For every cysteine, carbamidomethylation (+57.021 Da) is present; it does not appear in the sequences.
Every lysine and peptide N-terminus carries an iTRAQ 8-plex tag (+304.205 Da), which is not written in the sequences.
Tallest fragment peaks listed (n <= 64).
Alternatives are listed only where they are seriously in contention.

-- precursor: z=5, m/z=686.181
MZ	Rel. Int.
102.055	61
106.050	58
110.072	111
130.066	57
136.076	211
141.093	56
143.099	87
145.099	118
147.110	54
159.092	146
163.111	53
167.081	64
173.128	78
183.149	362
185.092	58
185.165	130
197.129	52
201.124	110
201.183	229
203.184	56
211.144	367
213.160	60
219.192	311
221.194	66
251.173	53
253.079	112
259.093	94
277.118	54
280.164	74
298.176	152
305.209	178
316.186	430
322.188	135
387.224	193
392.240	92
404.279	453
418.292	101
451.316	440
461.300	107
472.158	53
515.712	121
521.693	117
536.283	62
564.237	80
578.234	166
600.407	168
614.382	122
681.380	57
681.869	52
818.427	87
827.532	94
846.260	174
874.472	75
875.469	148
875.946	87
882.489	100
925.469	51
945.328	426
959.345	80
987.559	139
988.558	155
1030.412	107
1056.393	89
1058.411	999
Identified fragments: 102.06 immonium E | 136.08 immonium Y | 404.28 b1 | 451.32 y1 | 600.41 b3 | 614.38 y2 | 827.53 b6
Rank 1: VPVLGGLTVVSDETTKDDYNTYK
Confidence in the match: tentative, 60%
Neutral mass: 3425.869 Da

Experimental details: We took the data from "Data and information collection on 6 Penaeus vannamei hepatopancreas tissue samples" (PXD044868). Sample origin: Penaeus vannamei. Sample details: material: hepatopancreas; treatment: white spot syndrome virus infection; time: 12 h post infection. Protease for the digest: trypsin. The instrument used was Q Exactive HF.